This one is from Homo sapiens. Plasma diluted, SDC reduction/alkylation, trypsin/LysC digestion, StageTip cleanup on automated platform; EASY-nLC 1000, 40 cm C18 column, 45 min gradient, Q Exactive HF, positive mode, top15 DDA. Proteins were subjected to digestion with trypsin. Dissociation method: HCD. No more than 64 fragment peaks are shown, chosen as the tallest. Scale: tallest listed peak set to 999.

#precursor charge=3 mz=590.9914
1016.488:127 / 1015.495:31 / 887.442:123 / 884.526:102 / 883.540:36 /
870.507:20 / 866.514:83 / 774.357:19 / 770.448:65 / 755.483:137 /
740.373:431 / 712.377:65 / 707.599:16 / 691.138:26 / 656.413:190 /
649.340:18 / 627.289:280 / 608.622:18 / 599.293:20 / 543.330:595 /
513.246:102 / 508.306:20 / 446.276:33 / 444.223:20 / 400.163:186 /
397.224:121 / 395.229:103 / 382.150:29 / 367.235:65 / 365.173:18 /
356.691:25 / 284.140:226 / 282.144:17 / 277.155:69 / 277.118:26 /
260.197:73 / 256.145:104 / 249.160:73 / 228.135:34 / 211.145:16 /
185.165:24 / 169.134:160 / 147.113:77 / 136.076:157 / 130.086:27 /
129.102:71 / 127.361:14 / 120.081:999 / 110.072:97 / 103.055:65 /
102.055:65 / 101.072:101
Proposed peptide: DFHINLFQ[+0.9840]VLPWLK (98%)
Chemical formula: C88H127N19O20 | Calculated mass: 1769.9505 Da | Precursor error: +1.1 ppm | Taxon: Homo sapiens
Fragment annotation: 120.081: Imm-F | 543.330: y4 | 740.373: b6 | 627.289: b5 | 284.140: int(PW) | 656.413: y5 | 400.163: b3 | 755.483: y6 | 1016.488: b8 | 887.442: b7 | 397.224: int(LPW) | 256.145: int(PW-28) | 513.246: b4 | 884.526: y7 | 110.072: Imm-H | 147.113: y1 | 260.197: y2 | 129.102: y1-18 | 712.377: a6 | 228.135: int(IN) | 446.276: y3 | 382.150: b3-18 | 130.086: y1-17 | 277.118: int(FQ[+0.9840]) | 599.293: a5 | 444.223: b7(2+) | 211.145: int(LP)